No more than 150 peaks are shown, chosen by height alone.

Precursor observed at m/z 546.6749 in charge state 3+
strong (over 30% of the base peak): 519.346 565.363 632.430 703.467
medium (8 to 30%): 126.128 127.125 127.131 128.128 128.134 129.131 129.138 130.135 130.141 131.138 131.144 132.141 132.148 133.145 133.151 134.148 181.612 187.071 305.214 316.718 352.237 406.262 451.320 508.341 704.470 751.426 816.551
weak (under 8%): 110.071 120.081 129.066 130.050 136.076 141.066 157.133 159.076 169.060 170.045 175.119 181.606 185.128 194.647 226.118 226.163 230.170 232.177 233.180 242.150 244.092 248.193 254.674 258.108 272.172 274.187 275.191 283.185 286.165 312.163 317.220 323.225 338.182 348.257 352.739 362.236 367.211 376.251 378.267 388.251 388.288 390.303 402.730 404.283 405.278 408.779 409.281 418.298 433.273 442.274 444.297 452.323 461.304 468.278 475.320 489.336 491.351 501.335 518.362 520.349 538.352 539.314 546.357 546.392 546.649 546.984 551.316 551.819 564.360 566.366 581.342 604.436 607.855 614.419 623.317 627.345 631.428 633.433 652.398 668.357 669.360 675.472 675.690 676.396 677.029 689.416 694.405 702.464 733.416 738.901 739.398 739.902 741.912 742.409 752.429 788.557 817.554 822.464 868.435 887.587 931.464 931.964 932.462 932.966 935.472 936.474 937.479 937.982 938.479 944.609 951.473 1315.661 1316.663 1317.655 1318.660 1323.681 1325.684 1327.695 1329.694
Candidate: (tmtpro)-TILALAGEGGK(tmtpro) (secure)
PTMs: a TMTpro tag on the N-terminus and a TMTpro tag on K11; Formula: C61[13C]14H130N14[15N]4O21; Monoisotopic mass: 1637.0009 Da; Precursor error: +1.2 ppm; Order not fixed by the main ion series: none
Fragment assignments: 451.32 [y1], 226.16 [y1 2+], 508.34 [y2], 254.67 [y2 2+], 565.36 [y3], 283.19 [y3 2+], 694.41 [y4], 751.43 [y5], 822.46 [y6], 468.28 [y7 2+], 406.26 [b1], 519.35 [b2], 632.43 [b3], 703.47 [b4], 816.55 [b5], 887.59 [b6], 944.61 [b7], 676.40 [y4-H2O], 733.42 [y5-H2O], 367.21 [y5-H2O 2+], 402.73 [y6-H2O 2+], 501.34 [b2-H2O], 614.42 [b3-H2O], 378.27 [a1], 491.35 [a2], 604.44 [a3], 675.47 [a4], 788.56 [a5], 129.07 [int. AG], 157.13 [int. LA-CO], 159.08 [int. GE-CO], 169.06 [int. GE-H2O], 185.13 [int. LA], 187.07 [int. GE], 242.15 [int. LAG], 244.09 [int. GEG], 258.11 [int. AGE], 305.21 [whole tag], 126.13 [reporter], 127.13 [reporter], 127.13 [reporter], 128.13 [reporter], 128.13 [reporter], 129.13 [reporter], 129.14 [reporter], 130.14 [reporter], 130.14 [reporter], 131.14 [reporter], 131.14 [reporter], 132.14 [reporter], 132.15 [reporter], 133.15 [reporter], 133.15 [reporter], 134.15 [reporter], 452.32 [y1 isotope], 520.35 [b2 isotope], 566.37 [y3 isotope], 633.43 [b3 isotope], 704.47 [b4 isotope], 752.43 [y5 isotope], 817.55 [b5 isotope]

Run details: This one is from Homo sapiens. Conditions of this sample: material: Merkel cell carcinoma cells. For digestion, trypsin was used. The spectra come from Orbitrap Eclipse, and fragmentation was by HCD.